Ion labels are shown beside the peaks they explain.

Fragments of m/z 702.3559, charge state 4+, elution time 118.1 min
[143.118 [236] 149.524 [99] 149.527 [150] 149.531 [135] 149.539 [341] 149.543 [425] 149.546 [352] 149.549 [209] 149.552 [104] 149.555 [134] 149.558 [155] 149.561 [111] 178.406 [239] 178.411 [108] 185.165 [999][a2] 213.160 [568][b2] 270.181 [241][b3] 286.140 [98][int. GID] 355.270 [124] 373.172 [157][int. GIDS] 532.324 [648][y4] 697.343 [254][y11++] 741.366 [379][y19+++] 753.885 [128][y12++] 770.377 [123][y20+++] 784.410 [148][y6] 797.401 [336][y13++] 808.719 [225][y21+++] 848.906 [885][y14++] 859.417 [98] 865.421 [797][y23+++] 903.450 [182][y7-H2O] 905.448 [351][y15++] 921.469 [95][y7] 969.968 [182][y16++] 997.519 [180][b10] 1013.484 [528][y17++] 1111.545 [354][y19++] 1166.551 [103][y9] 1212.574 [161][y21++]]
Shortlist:
1. VLGIDSPVSELCSLNINMHHDPFLR - almost certain
Modified residues: none | Monoisotopic mass: 2805.3942 Da | Backbone bonds with an ion: 16 of 24 | Protein's organism: Homo sapiens

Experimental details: Sampled organism(s): Homo sapiens. Cross-linking mass spectrometry was used to capture protein interactions within the DMXL1 complex, which relates to V-ATPase. DMXL1 tagged with mNeonGreen was affinity-purified from U2OS cells and the immune complexes were cross-linked on beads with DSSO. Experimental condition: strain: U2OS; material: cells; genotype: DMXL1-mNeonGreen tagged; extract: anti-mNeonGreen immunoprecipitate, DSSO cross-linked peptides. For digestion, trypsin was used. Peptides were fragmented with HCD and the spectra were recorded on Orbitrap Fusion Lumos.